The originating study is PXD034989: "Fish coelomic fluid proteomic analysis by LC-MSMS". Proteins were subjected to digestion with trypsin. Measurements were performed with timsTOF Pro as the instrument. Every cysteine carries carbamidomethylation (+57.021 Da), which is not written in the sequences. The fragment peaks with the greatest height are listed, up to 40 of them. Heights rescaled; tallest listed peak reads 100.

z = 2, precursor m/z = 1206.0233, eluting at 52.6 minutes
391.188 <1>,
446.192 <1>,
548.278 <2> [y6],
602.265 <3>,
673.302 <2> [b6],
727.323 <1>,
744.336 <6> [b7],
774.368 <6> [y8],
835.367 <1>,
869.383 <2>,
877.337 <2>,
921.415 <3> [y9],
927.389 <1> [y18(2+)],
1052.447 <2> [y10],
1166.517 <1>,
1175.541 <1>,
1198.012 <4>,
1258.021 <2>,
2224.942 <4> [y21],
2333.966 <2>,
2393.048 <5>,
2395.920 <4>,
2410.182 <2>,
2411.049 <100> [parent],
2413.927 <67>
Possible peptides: {"SVEEIDAPVSM[+15.9949]ANMM[+15.9949]PETSAGGR": 0.80, "SVEEIDAPVSM[+15.9949]ANM[+15.9949]MPETSAGGR": 0.05}
The fragments leave the site open.
From protein: Alpha-2-macroglobulin domain-containing protein (GSONMT00060331001, A0A060Z2K7)